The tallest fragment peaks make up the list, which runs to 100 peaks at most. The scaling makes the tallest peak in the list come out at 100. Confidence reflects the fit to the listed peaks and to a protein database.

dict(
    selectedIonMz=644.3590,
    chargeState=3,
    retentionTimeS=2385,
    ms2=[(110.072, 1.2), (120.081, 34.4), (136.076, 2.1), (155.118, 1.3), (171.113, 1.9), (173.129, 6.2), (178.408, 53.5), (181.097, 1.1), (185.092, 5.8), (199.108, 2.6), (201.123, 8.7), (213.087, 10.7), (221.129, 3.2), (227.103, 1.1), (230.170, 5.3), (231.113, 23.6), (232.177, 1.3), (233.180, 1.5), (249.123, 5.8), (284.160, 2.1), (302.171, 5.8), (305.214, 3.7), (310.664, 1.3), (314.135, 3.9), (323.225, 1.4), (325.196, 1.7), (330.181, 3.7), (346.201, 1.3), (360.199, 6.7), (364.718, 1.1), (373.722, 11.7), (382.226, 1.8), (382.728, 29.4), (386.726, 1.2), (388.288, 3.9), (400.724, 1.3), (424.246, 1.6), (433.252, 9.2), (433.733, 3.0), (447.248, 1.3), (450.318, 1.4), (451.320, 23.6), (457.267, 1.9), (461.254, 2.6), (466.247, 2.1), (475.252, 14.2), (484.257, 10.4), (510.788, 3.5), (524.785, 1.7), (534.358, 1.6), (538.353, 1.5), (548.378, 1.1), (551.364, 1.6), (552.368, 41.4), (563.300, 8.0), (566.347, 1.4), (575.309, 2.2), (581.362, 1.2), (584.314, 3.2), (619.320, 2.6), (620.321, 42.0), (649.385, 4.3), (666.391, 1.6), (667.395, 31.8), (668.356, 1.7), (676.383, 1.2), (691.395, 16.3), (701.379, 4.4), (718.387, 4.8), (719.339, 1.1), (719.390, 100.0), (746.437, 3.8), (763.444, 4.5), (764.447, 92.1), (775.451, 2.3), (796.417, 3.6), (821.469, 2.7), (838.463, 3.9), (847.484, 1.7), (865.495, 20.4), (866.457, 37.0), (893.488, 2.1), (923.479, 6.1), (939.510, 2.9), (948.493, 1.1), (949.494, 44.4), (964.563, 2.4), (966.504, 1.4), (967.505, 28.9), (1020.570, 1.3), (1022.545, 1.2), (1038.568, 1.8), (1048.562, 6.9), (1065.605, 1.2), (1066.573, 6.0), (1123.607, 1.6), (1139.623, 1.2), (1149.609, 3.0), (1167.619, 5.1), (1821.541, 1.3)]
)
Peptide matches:
  (tmtpro)-EEGVFTVTPDTK(tmtpro) (prob. 99%)
Mods: a TMTpro tag on the N-terminus and a TMTpro tag on K12
Bonds covered: 10 of 11
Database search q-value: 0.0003
Residues the ladder does not order: E1-E2
Ions assigned: 451.320 [y1 +K(tmtpro)], 552.368 [y2 +T], 667.395 [y3 +D], 764.447 [y4 +P], 382.728 [y4²⁺], 865.495 [y5 +T], 433.252 [y5²⁺], 964.563 [y6 +V], 1065.605 [y7 +T], 563.300 [b2 +(tmtpro)-EE], 620.321 [b3 +G], 719.390 [b4 +V], 866.457 [b5 +F], 967.505 [b6 +T], 1066.573 [b7 +V], 1167.619 [b8 +T], 534.358 [y2-H2O], 649.385 [y3-H2O], 325.196 [y3-H2O²⁺], 746.437 [y4-H2O], 373.722 [y4-H2O²⁺], 847.484 [y5-H2O], 424.246 [y5-H2O²⁺], 701.379 [b4-H2O], 949.494 [b6-H2O], 1048.562 [b7-H2O], 1149.609 [b8-H2O], 691.395 [a4], 838.463 [a5], 939.510 [a6], 1139.623 [a8], 171.113 [internal-TP-CO], 173.129 [internal-TV-CO], 181.097 [internal-TP-H2O], 185.092 [internal-PD-CO], 199.108 [internal-TP], 201.123 [internal-TV], 213.087 [internal-PD], 221.129 [internal-FT-CO], 231.113 [internal-FT-H2O], 249.123 [internal-FT], 284.160 [internal-TVT-H2O], 302.171 [internal-TVT], 314.135 [internal-TPD], 120.081 [F immonium], 305.214 [cleaved tag]

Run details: The origin of the sample is Homo sapiens. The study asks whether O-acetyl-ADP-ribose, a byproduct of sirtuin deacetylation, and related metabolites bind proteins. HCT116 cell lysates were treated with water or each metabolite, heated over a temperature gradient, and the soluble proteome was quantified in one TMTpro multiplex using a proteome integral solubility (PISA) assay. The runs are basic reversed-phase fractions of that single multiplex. Experimental condition: strain: HCT116; material: cell lysate; extract: soluble fraction after 48-58 °C heat gradient; multiplexed treatments: water control, O-acetyl-ADP-ribose, ADP-ribose, nicotinamide, NAD, AMP (1 mM each). Digestion enzyme: trypsin. These are HCD spectra acquired on Orbitrap Fusion Lumos.